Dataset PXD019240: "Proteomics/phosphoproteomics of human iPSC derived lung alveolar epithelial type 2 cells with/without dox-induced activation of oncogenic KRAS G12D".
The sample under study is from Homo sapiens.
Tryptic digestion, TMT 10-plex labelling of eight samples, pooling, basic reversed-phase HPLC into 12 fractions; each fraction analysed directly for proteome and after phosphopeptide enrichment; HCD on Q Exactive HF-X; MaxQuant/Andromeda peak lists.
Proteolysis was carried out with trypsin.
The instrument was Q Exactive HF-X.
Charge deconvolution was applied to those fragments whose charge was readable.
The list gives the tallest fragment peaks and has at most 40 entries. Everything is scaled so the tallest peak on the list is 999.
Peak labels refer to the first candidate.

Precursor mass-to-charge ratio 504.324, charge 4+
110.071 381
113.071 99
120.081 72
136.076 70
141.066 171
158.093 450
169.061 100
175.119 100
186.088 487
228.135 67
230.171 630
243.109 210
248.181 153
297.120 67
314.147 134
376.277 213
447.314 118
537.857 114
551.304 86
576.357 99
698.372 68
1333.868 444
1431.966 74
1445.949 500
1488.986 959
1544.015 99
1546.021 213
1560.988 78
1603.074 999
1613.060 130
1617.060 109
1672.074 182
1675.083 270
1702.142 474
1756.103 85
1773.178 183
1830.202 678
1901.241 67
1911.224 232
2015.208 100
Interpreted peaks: 376.277 (y1), 537.857 (y6++), 1431.966 (y7), 1488.986 (y8), 186.088 (b2), 243.109 (b3), 314.147 (b4), 169.061 (b2-NH3), 297.120 (b4-NH3), 158.093 (a2), 228.135 (int. GAV), 230.171 (whole tag)
Likeliest peptide: NAGAVIGK(tmt)GGK(tmt)NIK(tmt)
How sure: 99%
Could also be: none in contention
PTMs: a TMT 6/10/11-plex tag on K8, a TMT 6/10/11-plex tag on K11 and a TMT 6/10/11-plex tag on K14
Formula: C81[13C]12H163N22[15N]3O23
Calculated mass: 2013.2667 Da
Cleavages seen: 7 of 13
Protein's organism: Homo sapiens
Neutral mass: 2013.267 Da
Residues the ladder does not order: N1-A2, V5-I6, G9-I13